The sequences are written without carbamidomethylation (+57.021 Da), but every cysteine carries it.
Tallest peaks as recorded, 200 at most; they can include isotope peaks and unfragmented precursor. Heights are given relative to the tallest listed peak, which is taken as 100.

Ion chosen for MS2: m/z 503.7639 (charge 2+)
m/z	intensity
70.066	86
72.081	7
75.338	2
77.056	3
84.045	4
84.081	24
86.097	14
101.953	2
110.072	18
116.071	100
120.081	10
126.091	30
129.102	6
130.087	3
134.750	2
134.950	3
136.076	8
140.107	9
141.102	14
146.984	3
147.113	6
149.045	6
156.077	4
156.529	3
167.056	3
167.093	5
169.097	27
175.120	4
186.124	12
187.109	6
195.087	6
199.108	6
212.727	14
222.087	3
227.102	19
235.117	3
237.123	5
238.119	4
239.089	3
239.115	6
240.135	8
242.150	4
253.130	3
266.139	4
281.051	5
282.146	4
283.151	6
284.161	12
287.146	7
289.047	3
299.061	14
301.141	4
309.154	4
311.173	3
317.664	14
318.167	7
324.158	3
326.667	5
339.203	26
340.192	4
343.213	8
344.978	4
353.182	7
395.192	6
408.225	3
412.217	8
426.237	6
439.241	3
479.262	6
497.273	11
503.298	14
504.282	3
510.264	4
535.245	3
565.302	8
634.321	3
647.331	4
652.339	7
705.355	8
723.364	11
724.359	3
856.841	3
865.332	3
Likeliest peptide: PEPAK[Acetyl]SAPAP, 0.99
Mods: acetylation on K5; Error: +0.1 ppm; Explained intensity: 56%; Bond coverage: 8 of 9; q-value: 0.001; Precursor neutral mass: 1005.513 Da; Termini: one end was not made by the enzyme
Peak identities: 116.07 y1 +P, 187.11 y2 +A, 284.16 y3 +P, 227.10 b2 +PE, 324.16 b3 +P, 395.19 b4 +A, 565.30 b5 +K[Acetyl], 283.15 b5(2+), 652.34 b6 +S, 326.67 b6(2+), 723.36 b7 +A, 169.10 y2-H2O, 634.32 b6-H2O, 317.66 b6-H2O(2+), 705.36 b7-H2O, 353.18 b7-H2O(2+), 199.11 a2, 240.14 internal-APA, 242.15 internal-AK[Acetyl], 339.20 internal-PAK[Acetyl], 426.24 internal-PAK[Acetyl]S, 497.27 internal-PAK[Acetyl]SA, 70.07 P immonium, 84.05 E-H2O immonium, 126.09 K(ac)-NH3 immonium, 318.17 b6-H2O(2+) iso1

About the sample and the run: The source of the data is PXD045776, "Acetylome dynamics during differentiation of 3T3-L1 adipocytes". Source organism: Mus musculus. Urea lysis, reduction, alkylation, trypsin digestion; acetyl-lysine peptide immunoaffinity enrichment (PTMScan kit); label-free nano-LC (C18, 170 min gradient) on Q Exactive HF, positive mode, data-dependent top 10 acquisition. Experimental condition: strain: 3T3-L1; material: differentiating adipocyte cells; extract: acetyl-lysine peptide immunoaffinity enrichment. Peptides were produced with trypsin as the protease. Run on Q Exactive HF.